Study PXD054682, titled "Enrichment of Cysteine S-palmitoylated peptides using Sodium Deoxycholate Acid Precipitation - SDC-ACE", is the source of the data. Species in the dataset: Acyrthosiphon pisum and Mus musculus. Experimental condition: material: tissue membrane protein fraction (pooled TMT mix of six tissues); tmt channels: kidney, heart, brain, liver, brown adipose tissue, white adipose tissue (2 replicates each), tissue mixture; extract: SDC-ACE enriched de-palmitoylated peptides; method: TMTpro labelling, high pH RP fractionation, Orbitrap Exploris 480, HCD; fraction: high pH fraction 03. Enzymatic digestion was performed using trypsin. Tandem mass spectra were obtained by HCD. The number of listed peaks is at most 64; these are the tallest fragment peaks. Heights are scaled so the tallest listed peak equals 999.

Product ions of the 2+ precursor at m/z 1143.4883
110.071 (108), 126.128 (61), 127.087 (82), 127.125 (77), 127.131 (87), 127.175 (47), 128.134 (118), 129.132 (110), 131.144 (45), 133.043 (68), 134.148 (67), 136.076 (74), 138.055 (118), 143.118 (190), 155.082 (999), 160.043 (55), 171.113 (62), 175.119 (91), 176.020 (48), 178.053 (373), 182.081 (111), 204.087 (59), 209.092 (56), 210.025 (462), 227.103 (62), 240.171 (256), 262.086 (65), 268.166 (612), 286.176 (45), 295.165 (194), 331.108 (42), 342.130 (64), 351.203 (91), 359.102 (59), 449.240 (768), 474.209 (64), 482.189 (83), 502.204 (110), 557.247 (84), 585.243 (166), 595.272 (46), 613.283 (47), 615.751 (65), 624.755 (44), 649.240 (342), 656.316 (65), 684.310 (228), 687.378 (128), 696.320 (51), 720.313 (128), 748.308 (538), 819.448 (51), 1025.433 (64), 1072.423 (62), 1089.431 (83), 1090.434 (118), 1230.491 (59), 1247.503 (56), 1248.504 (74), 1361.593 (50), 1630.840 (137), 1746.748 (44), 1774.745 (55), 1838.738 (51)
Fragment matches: 182.081 -> y1; 295.165 -> y2; 449.240 -> y4; 502.204 -> b4; 649.240 -> b5; 748.308 -> b6; 1089.431 -> b9; 1247.503 -> b11; 585.243 -> b5-CH4SO; 684.310 -> b6-CH4SO; 1025.433 -> b9-CH4SO; 474.209 -> a4; 720.313 -> a6; 268.166 -> internal-PGI; 342.130 -> internal-PED; 613.283 -> internal-PEDGTL; 110.071 -> H immonium; 133.043 -> C(cam) immonium; 136.076 -> Y immonium; 1248.504 -> b11 isotope
Leading candidate: YNSHM[+15.9949]VPEDGTLTC[+57.0215]SEPGIY
Reliability: 0.90
Mods: oxidation on M5 and carbamidomethylation on C14 | Formula: C97H144N24O36S2 | Calculated monoisotopic mass: 2284.9616 Da | Error: +0.2 ppm | Share of listed intensity explained: 44% | Backbone bonds with an ion: 8 of 19 | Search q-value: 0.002 | Organism: Mus musculus | Observed mass: 2284.962 Da | Order not fixed by the main ion series: Y1-H4, P7-D9, G10-T11, L12-E16, P17-G18